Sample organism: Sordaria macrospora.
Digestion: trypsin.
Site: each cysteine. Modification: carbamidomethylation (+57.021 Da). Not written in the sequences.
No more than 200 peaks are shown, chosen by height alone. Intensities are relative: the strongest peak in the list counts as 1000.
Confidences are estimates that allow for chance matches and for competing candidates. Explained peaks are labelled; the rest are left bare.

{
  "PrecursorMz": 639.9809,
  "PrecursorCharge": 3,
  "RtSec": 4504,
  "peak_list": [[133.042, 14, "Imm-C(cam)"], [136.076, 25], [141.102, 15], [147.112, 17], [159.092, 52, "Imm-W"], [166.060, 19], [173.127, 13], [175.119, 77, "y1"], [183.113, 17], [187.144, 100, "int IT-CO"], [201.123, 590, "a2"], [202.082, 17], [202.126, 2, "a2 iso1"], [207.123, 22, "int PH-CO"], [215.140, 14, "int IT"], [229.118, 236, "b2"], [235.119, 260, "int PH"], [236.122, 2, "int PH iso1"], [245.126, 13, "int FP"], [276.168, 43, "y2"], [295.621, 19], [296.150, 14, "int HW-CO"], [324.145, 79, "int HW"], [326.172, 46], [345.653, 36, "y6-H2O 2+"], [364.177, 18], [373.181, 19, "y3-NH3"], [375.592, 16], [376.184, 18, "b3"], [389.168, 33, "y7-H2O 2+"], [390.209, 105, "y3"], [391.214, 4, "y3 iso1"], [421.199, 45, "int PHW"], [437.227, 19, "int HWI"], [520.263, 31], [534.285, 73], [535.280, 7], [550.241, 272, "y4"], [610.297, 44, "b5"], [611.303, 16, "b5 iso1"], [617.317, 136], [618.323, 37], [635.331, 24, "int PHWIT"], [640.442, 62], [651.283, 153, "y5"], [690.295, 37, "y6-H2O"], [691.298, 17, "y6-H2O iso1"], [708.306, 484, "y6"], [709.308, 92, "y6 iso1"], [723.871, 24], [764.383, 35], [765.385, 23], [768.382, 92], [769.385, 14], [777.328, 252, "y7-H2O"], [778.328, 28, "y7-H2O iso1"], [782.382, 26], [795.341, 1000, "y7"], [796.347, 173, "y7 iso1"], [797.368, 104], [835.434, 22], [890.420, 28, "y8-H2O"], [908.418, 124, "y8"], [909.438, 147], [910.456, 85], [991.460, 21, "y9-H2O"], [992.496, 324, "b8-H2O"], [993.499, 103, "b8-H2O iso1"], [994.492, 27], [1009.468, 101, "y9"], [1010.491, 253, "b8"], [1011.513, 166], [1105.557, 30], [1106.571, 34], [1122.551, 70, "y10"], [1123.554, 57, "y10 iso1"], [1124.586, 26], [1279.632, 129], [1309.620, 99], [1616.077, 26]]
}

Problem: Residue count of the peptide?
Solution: Length: 16 residues.

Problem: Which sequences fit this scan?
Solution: DLFPHWITISGTCNTR (very strong)

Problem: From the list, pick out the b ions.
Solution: b2, b3, b5 and b8.

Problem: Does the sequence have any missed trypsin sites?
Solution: No missed cleavages.